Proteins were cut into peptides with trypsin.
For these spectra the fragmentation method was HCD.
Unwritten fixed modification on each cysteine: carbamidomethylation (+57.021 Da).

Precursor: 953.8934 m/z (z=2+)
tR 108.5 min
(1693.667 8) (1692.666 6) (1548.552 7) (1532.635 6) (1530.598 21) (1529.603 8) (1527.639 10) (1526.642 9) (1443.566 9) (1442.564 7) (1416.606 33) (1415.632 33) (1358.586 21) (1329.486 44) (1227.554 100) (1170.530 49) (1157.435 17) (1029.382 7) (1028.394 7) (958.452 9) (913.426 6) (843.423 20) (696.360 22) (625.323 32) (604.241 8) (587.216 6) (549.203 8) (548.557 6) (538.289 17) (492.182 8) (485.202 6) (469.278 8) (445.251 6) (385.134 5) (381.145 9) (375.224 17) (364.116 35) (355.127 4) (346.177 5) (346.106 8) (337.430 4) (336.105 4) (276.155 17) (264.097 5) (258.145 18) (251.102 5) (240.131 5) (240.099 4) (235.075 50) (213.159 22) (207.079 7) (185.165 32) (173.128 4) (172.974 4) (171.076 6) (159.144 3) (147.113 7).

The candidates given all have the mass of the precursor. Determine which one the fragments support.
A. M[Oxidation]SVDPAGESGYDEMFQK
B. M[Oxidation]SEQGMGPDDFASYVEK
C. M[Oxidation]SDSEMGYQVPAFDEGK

Pick B, M[Oxidation]SEQGMGPDDFASYVEK.

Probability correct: 99%
Assignments: [(147.113, "y1"), (171.076, "b2-64"), (207.079, "a2"), (235.075, "b2"), (251.102, "internal-SY"), (258.145, "y2-18"), (276.155, "y2"), (346.106, "b3-18"), (364.116, "b3"), (375.224, "y3"), (385.134, "internal-GPDD"), (485.202, "b5-64"), (492.182, "b4"), (538.289, "y4"), (549.203, "b5"), (625.323, "y5"), (696.360, "y6"), (843.423, "y7"), (958.452, "y8"), (1170.530, "y10"), (1227.554, "y11"), (1358.586, "y12"), (1415.632, "y13"), (1526.642, "y14-17"), (1527.639, "y14-17 M+1")]